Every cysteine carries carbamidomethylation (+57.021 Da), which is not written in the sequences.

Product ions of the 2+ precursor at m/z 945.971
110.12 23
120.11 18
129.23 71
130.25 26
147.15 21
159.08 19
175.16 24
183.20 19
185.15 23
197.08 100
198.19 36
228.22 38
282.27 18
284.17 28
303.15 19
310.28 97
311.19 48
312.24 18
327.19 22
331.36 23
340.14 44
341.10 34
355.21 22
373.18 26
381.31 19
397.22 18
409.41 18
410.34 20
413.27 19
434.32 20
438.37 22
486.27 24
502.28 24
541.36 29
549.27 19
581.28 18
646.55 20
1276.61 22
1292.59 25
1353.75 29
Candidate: IAMLGIPPSDM[Oxidation]SIDWTK 90%
Molecular formula: C84H135N19O26S2 | Calculated mass: 1889.9267 Da | Matched intensity: 21% | Backbone bonds with an ion: 6 of 16 | Measured neutral mass: 1889.927 Da
Peaks accounted for:
ion	m/z
y(1)-18	129.23
y(1)	147.15
immonium W	159.08
b(2)	185.15
y(3)	434.32
b(5)	486.27
y(4)	549.27
b(6)-18	581.28
y(11)	1292.59

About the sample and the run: The analysed material came from Salmonella phage SPN3US. Sample conditions: material: cells; medium: M9CA medium with glucose. Proteolytic enzyme: trypsin. MS used: Orbitrap Fusion Lumos. The fragment scans are low resolution (about ±0.5 m/z).